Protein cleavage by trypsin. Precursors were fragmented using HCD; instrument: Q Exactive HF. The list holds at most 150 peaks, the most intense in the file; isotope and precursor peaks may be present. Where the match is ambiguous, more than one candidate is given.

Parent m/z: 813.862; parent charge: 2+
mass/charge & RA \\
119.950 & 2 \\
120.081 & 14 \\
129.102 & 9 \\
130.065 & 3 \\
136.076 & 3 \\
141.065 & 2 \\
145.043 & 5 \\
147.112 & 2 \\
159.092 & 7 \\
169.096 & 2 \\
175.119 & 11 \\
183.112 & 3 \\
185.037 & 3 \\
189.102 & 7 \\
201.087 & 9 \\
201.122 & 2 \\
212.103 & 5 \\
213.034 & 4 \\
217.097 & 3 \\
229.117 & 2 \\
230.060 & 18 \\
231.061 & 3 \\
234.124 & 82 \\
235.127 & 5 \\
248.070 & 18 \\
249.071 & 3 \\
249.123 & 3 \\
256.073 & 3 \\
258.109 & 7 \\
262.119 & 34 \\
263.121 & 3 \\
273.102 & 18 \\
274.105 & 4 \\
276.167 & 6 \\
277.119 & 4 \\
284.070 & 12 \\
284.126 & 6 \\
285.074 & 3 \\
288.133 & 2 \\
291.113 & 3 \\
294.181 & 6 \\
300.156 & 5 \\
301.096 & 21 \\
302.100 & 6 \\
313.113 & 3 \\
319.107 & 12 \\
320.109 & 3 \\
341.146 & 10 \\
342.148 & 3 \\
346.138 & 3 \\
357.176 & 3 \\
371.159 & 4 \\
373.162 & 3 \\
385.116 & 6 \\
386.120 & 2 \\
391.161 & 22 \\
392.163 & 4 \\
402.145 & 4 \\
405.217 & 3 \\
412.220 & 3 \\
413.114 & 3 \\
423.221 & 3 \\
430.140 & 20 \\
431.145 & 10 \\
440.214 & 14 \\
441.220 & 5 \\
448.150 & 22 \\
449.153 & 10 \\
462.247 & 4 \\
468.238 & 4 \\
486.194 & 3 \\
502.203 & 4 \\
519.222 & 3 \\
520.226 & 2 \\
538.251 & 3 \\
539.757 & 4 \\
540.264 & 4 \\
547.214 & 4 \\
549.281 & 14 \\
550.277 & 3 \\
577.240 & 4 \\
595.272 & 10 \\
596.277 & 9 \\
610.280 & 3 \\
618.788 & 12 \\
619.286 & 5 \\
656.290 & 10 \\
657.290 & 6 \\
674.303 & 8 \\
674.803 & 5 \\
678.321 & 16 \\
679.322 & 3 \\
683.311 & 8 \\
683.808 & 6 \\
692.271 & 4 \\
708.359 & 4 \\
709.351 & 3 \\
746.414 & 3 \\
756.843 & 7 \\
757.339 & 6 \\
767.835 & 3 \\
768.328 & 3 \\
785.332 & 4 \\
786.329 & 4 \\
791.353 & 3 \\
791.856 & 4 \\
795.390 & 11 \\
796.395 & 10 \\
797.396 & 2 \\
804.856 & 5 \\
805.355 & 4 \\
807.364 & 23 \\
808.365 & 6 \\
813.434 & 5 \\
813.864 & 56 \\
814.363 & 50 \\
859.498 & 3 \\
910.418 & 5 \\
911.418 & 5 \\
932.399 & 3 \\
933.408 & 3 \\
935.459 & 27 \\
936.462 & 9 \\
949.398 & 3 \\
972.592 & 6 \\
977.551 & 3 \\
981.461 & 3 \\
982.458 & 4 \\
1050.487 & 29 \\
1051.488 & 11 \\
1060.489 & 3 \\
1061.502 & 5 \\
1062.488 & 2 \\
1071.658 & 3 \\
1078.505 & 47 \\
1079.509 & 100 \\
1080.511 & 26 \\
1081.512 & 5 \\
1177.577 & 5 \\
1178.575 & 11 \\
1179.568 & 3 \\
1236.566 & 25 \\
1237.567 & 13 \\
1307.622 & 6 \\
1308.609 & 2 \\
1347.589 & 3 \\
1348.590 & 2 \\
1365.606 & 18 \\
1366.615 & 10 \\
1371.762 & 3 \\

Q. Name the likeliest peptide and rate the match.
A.
1. [Carbamidomethyl]-GFEWDKEESWTR, 85%

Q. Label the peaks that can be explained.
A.
175.119  y1+
276.167  y2+
462.247  y3+
549.281  y4+
678.321  y5+
807.364  y6+
935.459  y7+
468.238  y7++
1050.487  y8+
1236.566  y9+
618.788  y9++
1365.606  y10+
683.311  y10++
756.843  y11++
262.119  b2+
391.161  b3+
577.240  b4+
692.271  b5+
949.398  b7+
610.280  y9-NH3++
1347.589  y10-H2O+
674.303  y10-H2O++
234.124  a2+
804.856  parent-H2O++
813.864  parent++
120.081  imm F
159.092  imm W
235.127  a2+ M+1
263.121  b2+ M+1
392.163  b3+ M+1
619.286  y9++ M+1
674.803  y10-H2O++ M+1
679.322  y5+ M+1
683.808  y10++ M+1
757.339  y11++ M+1
805.355  parent-H2O++ M+1
808.365  y6+ M+1
814.363  parent++ M+1
936.462  y7+ M+1
1051.488  y8+ M+1
1237.567  y9+ M+1
1348.590  y10-H2O+ M+1
1366.615  y10+ M+1

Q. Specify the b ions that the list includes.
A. b2, b3, b4, b5 and b7.

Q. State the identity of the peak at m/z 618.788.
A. Peak m/z 618.788 -> y9++: the last 9 residues (WDKEESWTR), charge 2+.

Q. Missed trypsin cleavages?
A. Yes: after K6 (1 in all).

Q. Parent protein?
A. DUF6699 domain-containing protein (BJF96_g31, A0A2J8EHD7), residues 132 to 143.